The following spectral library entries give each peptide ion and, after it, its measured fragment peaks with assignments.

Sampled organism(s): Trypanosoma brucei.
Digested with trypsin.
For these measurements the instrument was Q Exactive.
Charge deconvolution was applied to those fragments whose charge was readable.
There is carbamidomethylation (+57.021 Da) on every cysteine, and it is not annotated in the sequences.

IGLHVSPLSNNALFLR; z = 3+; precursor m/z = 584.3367
[110.072, 0.25] <immonium H>
[115.087, 0.11]
[120.081, 0.37] <immonium F>
[129.103, 0.13]
[136.076, 0.41]
[147.113, 0.10]
[159.092, 0.11]
[175.119, 0.33] <y1>
[183.150, 0.13]
[187.108, 0.10] <internal-VS>
[202.083, 0.10] <internal-SN>
[233.165, 0.08]
[271.176, 0.09] <y2-17>
[288.204, 0.16] <y2>
[393.263, 0.07] <a4>
[418.241, 0.09]
[421.256, 0.15] <b4>
[435.272, 0.71] <y3>
[520.326, 0.23] <b5>
[548.357, 1.00] <y4>
[558.292, 0.08] <b11-17^2>
[589.347, 0.23] <b6-18>
[591.335, 0.08]
[607.357, 0.44] <b6>
[619.394, 0.59] <y5>
[676.415, 0.17] <a7>
[704.411, 0.27] <b7>
[733.436, 0.37] <y6>
[789.500, 0.14] <a8>
[817.498, 0.27] <b8>
[830.453, 0.16] <y7-17>
[847.480, 0.19] <y7>
[886.518, 0.09] <b9-18>
[900.457, 0.12]
[904.528, 0.09] <b9>
[917.483, 0.26] <y8-17>
[934.511, 0.30] <y8>
[1018.569, 0.13] <b10>
[1132.612, 0.11] <b11>
[1203.647, 0.13] <b12>
Est. probability: 99%

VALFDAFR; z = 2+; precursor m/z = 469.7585
[110.072, 0.04]
[116.071, 0.04]
[117.066, 0.07]
[120.081, 1.00] <immonium F>
[127.050, 0.04]
[129.103, 0.29]
[130.065, 0.54]
[130.087, 0.15]
[136.076, 0.22]
[143.118, 0.49] <a2>
[145.061, 0.14]
[147.113, 0.27]
[157.134, 0.15] <internal-AL-28>
[158.093, 0.06] <y1-17>
[159.092, 0.18]
[171.113, 0.45] <b2>
[173.129, 0.18]
[175.119, 0.38] <y1>
[185.128, 0.07] <internal-AL>
[187.108, 0.04]
[187.145, 0.05]
[199.181, 0.07]
[201.125, 0.04]
[230.114, 0.06]
[233.165, 0.47] <internal-LF-28>
[261.159, 0.06] <internal-LF>
[304.160, 0.07]
[333.193, 0.05]
[393.225, 0.42] <y3>
[416.194, 0.04]
[418.197, 0.04]
[440.842, 0.04]
[453.343, 0.18]
[464.245, 0.19]
[508.250, 0.40] <y4>
[577.331, 0.06]
[655.321, 0.82] <y5>
[677.390, 0.10]
[768.406, 0.81] <y6>
[839.439, 0.52] <y7>
Est. probability: 99%

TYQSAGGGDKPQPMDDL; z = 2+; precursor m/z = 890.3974
[101.072, 0.59] <immonium Q>
[129.103, 0.17]
[136.076, 0.27] <immonium Y>
[169.134, 0.28]
[185.092, 0.11]
[186.088, 0.10] <internal-AGG>
[198.087, 0.15] <internal-QS-18>
[201.106, 0.13] <internal-PM-28>
[216.098, 0.16] <internal-QS>
[217.137, 0.25]
[226.119, 0.15] <internal-PQ>
[229.100, 0.11] <internal-PM>
[237.124, 0.91] <a2>
[245.132, 0.12]
[265.119, 0.33] <b2>
[269.125, 0.10] <internal-QSA-18>
[287.135, 0.09] <internal-QSA>
[292.130, 0.16] <internal-YQ>
[344.127, 0.19] <internal-PMD>
[393.177, 0.16] <b3>
[459.156, 0.35] <internal-PMDD>
[462.200, 0.09] <b4-18>
[502.300, 0.14]
[583.287, 0.11]
[590.250, 1.00] <y5>
[640.306, 0.27]
[711.336, 0.09]
[798.371, 0.14]
[815.361, 0.37] <y7>
[909.413, 0.16]
[943.459, 0.09] <y8>
[1076.502, 0.56]
[1141.489, 0.12]
[1172.524, 0.23] <y11>
[1190.542, 0.31] <b12>
[1229.548, 0.51] <y12>
[1300.593, 0.22] <y13>
[1387.620, 0.36] <y14>
[1497.660, 0.19] <y15-18>
[2321.161, 0.09]
Est. probability: 99%

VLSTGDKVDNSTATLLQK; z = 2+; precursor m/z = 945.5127
[101.072, 0.13] <immonium Q>
[110.072, 0.21]
[129.103, 0.50] <y1-18>
[130.087, 0.12] <y1-17>
[147.113, 0.30] <y1>
[175.120, 0.16]
[185.165, 0.55] <a2>
[213.160, 0.38] <b2>
[215.140, 0.08] <internal-TL>
[240.135, 0.08]
[242.151, 0.15] <internal-LQ>
[257.161, 0.33] <y2-18>
[258.145, 0.54] <y2-17>
[275.172, 0.49] <y2>
[290.163, 0.24]
[308.172, 0.28]
[361.137, 0.12] <internal-STGD>
[388.256, 0.57] <y3>
[501.345, 0.22] <y4>
[573.292, 0.11] <b6>
[602.388, 0.23] <y5>
[635.821, 0.14] <b13-18^2>
[659.381, 0.12] <y12^2>
[701.386, 0.20] <b7>
[800.461, 0.23] <b8>
[901.549, 0.12]
[915.487, 0.25] <b9>
[952.497, 0.38]
[975.554, 0.18] <y9>
[1090.580, 0.59] <y10>
[1144.465, 0.08]
[1189.641, 0.57] <y11>
[1371.675, 0.74] <b14-18>
[1389.700, 0.28] <b14>
[1502.768, 0.10] <b15>
[1583.672, 0.10]
[1590.840, 0.27] <y15>
[1677.873, 1.00] <y16>
[1790.963, 0.15] <y17>
[1872.021, 0.49]
Est. probability: 99%

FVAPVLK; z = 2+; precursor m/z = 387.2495
[110.072, 0.04]
[120.081, 1.00] <immonium F>
[129.103, 0.08] <y1-18>
[130.087, 0.03] <y1-17>
[141.103, 0.03] <internal-AP-28>
[147.113, 0.07] <y1>
[169.098, 0.06] <internal-AP>
[169.134, 0.04] <internal-PV-28>
[173.129, 0.02]
[175.119, 0.04]
[185.165, 0.04]
[197.129, 0.09] <internal-PV>
[207.113, 0.10]
[219.150, 0.44] <a2>
[228.664, 0.02] <y4^2>
[233.165, 0.05]
[235.108, 0.03]
[242.187, 0.03] <y2-18>
[247.144, 0.09] <b2>
[249.124, 0.03]
[250.155, 0.03]
[260.197, 0.19] <y2>
[268.166, 0.14] <internal-VAP>
[277.118, 0.02]
[288.203, 0.03]
[310.213, 0.06] <internal-PVL>
[353.255, 0.05]
[355.209, 0.03]
[359.266, 0.02] <y3>
[381.250, 0.07] <internal-APVL>
[416.261, 0.05]
[456.319, 0.18] <y4>
[484.251, 0.02]
[500.357, 0.03]
[509.346, 0.05]
[527.356, 0.37] <y5>
[529.347, 0.06]
[626.424, 0.10] <y6>
[670.349, 0.02]
[697.364, 0.05]
Est. probability: 99%